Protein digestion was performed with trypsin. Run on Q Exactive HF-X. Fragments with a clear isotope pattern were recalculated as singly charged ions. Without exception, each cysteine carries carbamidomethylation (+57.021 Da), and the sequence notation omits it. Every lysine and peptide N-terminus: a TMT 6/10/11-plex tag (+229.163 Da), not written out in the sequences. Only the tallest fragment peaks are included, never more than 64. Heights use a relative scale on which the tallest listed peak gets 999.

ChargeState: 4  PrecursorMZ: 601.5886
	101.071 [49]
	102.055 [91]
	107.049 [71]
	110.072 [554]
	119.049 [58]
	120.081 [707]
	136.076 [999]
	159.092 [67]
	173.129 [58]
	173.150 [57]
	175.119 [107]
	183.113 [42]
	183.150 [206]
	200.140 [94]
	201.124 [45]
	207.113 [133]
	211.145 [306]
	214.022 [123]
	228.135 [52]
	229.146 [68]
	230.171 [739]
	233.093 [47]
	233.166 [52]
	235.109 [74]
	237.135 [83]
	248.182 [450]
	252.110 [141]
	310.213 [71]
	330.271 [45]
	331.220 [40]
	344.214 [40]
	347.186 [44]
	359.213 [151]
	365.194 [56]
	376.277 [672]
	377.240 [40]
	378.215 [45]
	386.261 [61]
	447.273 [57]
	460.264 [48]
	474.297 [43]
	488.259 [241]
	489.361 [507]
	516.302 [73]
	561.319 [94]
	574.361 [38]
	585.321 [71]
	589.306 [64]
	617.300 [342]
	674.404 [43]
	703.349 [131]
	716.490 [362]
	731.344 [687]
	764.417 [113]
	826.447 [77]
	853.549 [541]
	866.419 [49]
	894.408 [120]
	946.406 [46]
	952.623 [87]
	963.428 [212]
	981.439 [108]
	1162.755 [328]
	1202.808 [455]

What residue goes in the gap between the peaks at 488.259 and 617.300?
Observed 129.041, residue mass 129.043, matched to glutamate (E).

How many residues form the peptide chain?
Residue count: 16.

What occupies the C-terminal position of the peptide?
K, lysine.

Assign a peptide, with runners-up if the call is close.
EEENYSFLPLVHNIIK
Confidence in the match: confident, 99%

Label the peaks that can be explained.
376.277 is y1; 489.361 is y2; 716.490 is y4; 853.549 is y5; 952.623 is y6; 1162.755 is y8; 359.213 is b1; 488.259 is b2; 617.300 is b3; 731.344 is b4; 894.408 is b5; 981.439 is b6; 963.428 is b6-H2O; 331.220 is a1; 460.264 is a2; 589.306 is a3; 703.349 is a4; 183.150 is internal LP-CO; 200.140 is internal NI-CO; 207.113 is internal SF-CO; 211.145 is internal LP; 228.135 is internal NI; 235.109 is internal SF; 237.135 is internal VH; 252.110 is internal HN; 310.213 is internal PLV; 365.194 is internal HNI; 447.273 is internal PLVH; 561.319 is internal PLVHN; 674.404 is internal PLVHNI; 102.055 is E immonium; 110.072 is H immonium; 120.081 is F immonium; 136.076 is Y immonium; 230.171 is cleaved tag

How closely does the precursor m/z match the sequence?
The deviation from the calculated m/z of 601.5886 is +0.1 ppm.

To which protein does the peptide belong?
Mediator of RNA polymerase II transcription subunit 9 (MED9, Q9NWA0), residues 59 to 74.

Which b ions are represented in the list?
b1, b2, b3, b4, b5 and b6.